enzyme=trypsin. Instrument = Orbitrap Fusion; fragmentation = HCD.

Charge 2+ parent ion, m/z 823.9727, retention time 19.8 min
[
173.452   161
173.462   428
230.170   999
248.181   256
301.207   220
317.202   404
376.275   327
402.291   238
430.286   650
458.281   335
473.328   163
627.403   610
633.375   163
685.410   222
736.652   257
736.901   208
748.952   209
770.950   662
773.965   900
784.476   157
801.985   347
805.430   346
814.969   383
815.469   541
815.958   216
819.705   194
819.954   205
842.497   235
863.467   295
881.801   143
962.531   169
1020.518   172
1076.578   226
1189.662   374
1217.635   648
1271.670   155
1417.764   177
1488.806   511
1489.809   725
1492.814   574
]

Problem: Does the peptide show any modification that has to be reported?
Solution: Yes, list a TMT 6/10/11-plex tag on the N-terminus, succinylation on K1 and a TMT 6/10/11-plex tag on K9.

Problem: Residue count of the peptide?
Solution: A total of 9 residues.

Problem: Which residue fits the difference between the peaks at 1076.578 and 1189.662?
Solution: The residue matching the gap of 113.084 is leucine or isoleucine (L/I), residue mass 113.084.

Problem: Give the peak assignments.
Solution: 376.275 = y1, 633.375 = y3, 863.467 = y5, 962.531 = y6, 1076.578 = y7, 1189.662 = y8, 458.281 = b1, 685.410 = b3, 784.476 = b4, 1271.670 = b8, 430.286 = a1, 814.969 = precursor-H2O^2, 230.170 = whole tag, 815.469 = precursor-H2O^2 13C

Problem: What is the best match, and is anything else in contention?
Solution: (+229.16)-K(+100.02)LNVTEQEK(+229.16)
Confidence in the match: good, 90%
Could also be: none

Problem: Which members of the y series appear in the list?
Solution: y1, y3, y5, y6, y7 and y8.

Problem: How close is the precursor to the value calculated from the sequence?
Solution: Compared with the calculated m/z (823.9719), the error amounts to +1.0 ppm.

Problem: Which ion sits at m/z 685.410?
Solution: m/z 685.410 is assigned as b3, that is, the first 3 residues (KLN), charge 1+.

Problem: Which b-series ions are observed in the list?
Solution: b1, b3, b4 and b8.